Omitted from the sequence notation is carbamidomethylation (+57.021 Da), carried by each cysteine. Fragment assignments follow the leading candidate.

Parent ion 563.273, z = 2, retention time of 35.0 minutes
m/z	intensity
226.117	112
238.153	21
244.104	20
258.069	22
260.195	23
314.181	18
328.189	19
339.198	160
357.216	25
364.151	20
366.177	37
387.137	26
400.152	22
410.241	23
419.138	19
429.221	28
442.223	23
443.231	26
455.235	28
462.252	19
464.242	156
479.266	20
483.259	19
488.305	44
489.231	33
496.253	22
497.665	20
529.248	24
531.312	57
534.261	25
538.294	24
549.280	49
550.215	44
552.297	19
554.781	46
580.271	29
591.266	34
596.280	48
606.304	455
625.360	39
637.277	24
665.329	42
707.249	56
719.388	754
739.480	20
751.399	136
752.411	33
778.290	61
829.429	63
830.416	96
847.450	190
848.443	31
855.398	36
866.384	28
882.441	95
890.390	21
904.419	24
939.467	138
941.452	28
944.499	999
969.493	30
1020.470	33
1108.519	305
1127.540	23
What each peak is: {"y5": 531.312, "y7": 751.399, "y8": 882.441, "y9": 939.467, "b2": 244.104, "b8-H2O": 890.390}
Candidate: WGMGYEALAK
P(correct): 90%
Cleavages seen: 4 of 9
Protein: CoA-transferase family III protein (CCNA_03677, A0A0H3CE04)
Species: Caulobacter vibrioides
Residues the ladder does not order: G4-Y5, E6-K10

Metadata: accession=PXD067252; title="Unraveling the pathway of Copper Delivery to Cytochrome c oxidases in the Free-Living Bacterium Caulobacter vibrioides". Source species: Caulobacter vibrioides NA1000. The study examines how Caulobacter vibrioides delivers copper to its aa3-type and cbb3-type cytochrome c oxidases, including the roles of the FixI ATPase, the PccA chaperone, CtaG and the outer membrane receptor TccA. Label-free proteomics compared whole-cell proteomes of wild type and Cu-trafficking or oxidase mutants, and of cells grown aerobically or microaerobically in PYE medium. Sample conditions: strain: NA1000; material: whole cells. Peptides were produced with trypsin as the protease. Instrument of acquisition: timsTOF Pro.